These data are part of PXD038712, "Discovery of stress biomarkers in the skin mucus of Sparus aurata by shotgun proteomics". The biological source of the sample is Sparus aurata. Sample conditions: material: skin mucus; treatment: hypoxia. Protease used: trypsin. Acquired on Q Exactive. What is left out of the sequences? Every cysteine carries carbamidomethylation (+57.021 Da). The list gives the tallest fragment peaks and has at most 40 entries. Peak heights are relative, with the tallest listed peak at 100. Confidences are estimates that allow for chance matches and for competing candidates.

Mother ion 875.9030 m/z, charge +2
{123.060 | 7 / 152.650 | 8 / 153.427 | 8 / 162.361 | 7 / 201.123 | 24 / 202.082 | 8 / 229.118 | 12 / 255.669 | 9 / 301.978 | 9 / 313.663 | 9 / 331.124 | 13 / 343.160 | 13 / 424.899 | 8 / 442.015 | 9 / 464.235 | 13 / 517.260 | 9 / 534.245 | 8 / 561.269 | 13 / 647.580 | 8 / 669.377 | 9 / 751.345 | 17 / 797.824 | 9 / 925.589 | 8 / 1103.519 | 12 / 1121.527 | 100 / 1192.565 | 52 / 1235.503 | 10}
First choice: DLNSEAPSSVSEATSEK, 0.90
Chemical formula: C70H115N19O33
Calculated mass: 1749.7905 Da
Error: +0.6 ppm
Backbone bonds with an ion: 6 of 16
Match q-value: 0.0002
Organism: Sparus aurata
Residues whose order the peaks leave open: D1-L2, S4-E5, P7-V10, S11-A13, T14-K17
Marked peaks: 201.123 a2; 202.082 internal-NS; 229.118 b2; 331.124 internal-NSE; 343.160 b3; 464.235 y4; 517.260 y5-18; 561.269 y11^2; 751.345 y7; 1103.519 y11-18; 1121.527 y11; 1192.565 y12